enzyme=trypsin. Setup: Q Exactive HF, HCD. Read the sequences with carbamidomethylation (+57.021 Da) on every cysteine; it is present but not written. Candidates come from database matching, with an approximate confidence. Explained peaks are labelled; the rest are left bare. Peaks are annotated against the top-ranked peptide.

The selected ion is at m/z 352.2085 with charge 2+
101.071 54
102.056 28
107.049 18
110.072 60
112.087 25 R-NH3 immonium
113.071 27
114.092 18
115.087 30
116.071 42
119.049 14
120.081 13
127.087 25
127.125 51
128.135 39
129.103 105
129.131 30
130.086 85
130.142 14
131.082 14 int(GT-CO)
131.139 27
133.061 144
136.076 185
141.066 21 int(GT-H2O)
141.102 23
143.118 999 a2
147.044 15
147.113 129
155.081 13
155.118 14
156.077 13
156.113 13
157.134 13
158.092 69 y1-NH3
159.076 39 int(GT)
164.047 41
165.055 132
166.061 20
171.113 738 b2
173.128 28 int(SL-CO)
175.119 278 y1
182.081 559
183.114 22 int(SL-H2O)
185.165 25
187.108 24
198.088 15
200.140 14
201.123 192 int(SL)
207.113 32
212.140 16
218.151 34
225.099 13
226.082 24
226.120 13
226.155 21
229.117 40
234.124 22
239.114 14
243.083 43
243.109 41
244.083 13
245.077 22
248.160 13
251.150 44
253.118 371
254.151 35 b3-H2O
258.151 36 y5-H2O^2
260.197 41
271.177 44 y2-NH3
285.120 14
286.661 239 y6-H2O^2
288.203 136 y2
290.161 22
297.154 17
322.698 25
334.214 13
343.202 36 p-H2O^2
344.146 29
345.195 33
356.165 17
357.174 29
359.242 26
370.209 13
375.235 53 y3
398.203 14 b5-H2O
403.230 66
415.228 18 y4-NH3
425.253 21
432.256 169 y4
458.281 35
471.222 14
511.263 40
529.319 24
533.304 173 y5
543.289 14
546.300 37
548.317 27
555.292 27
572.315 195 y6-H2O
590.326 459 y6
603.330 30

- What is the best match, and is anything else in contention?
  LGTGSLR (prob. 99%)

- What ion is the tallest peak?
  m/z 143.118: a2, the first 2 residues (LG), charge 1+, minus CO.

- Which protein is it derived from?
  Leucine-rich repeat and fibronectin type-III domain-containing protein 4 (LRFN4, Q6PJG9), residues 111 to 117; the same sequence is also encoded elsewhere (other genes: 1).

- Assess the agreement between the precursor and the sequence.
  The calculated m/z equals 352.2085; accordingly, the error equals 0.0 ppm.